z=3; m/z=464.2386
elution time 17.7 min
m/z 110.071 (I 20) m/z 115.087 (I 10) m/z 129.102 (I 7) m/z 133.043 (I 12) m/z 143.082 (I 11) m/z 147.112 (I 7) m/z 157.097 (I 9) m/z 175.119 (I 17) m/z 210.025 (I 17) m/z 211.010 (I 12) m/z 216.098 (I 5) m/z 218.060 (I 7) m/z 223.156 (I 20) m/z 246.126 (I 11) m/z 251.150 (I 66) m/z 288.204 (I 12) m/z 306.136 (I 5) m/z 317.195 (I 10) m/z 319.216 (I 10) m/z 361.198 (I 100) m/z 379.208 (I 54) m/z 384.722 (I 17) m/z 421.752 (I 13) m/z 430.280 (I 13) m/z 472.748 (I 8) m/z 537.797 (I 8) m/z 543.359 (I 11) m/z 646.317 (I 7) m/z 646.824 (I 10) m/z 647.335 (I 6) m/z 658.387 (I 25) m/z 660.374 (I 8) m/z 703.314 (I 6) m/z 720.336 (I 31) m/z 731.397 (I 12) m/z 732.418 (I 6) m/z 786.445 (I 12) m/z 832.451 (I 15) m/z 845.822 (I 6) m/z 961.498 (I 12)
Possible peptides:
* VGC[Carbamidomethyl]LETAEEVKR, probability 90%
Calculated mass: 1389.6922 Da; Mass error: +1.3 ppm; Explained intensity: 18%; Bond coverage: 8 of 11; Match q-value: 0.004; Protein's organism: Homo sapiens; Neutral mass: 1389.694 Da; Cleavage: one end was not made by the enzyme
Assigned peaks: 129.102 a2; 133.043 C(cam) immonium; 157.097 b2; 175.119 y1; 537.797 y9(2+); 646.317 y11(2+); 646.824 y11(2+) iso1; 660.374 y5; 731.397 y6; 832.451 y7; 961.498 y8

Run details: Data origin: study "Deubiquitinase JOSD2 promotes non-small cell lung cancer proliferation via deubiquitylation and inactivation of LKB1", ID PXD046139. Sample: Homo sapiens. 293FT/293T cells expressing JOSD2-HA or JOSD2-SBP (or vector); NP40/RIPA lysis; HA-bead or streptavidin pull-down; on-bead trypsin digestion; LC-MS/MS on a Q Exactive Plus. Experimental condition: material: cell lysate affinity pull-down. Protease: trypsin. Acquisition details: instrument Q Exactive Plus, fragmentation HCD.